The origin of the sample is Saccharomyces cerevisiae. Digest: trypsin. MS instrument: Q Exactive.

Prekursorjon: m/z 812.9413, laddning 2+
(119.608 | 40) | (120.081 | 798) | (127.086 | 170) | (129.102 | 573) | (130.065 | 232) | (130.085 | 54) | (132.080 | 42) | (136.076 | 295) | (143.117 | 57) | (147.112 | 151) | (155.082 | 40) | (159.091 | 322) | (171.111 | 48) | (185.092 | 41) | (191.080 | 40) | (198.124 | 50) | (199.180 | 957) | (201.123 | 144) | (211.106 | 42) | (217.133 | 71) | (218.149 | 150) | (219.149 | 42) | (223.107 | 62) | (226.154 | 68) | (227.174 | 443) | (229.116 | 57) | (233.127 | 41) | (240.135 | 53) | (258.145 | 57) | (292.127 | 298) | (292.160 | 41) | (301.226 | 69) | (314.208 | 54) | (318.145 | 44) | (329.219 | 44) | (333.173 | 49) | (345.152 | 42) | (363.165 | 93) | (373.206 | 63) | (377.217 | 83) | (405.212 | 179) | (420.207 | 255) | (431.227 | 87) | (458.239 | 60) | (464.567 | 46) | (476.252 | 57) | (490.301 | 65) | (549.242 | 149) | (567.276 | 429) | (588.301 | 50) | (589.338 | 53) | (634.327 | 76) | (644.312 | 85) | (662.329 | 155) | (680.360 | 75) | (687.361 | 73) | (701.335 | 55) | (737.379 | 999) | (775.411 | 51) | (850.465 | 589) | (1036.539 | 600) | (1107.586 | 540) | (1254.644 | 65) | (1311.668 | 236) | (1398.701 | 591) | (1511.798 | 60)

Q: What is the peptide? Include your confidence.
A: ILSGFAWLGLFSDAK
Conf.: almost certain
Runners-up: -

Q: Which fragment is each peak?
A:
m/z 120.081: imm F
m/z 129.102: y1-H2O
m/z 130.085: y1-NH3
m/z 143.117: internal-LG-CO
m/z 147.112: y1
m/z 159.091: imm W
m/z 171.111: internal-LG
m/z 199.180: a2
m/z 201.123: y2-NH3
m/z 218.149: y2
m/z 227.174: b2
m/z 240.135: internal-LSG-H2O
m/z 258.145: internal-LSG
m/z 292.127: internal-SGF
m/z 314.208: b3
m/z 333.173: y3
m/z 363.165: internal-SGFA
m/z 405.212: internal-LSGF
m/z 420.207: y4
m/z 567.276: y5
m/z 589.338: b6
m/z 680.360: y6
m/z 737.379: y7
m/z 775.411: b7
m/z 850.465: y8
m/z 1036.539: y9
m/z 1107.586: y10
m/z 1254.644: y11
m/z 1311.668: y12
m/z 1398.701: y13

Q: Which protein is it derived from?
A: Saccharopine dehydrogenase [NADP(+), L-glutamate-forming] (LYS9, P38999), residues 314 to 328.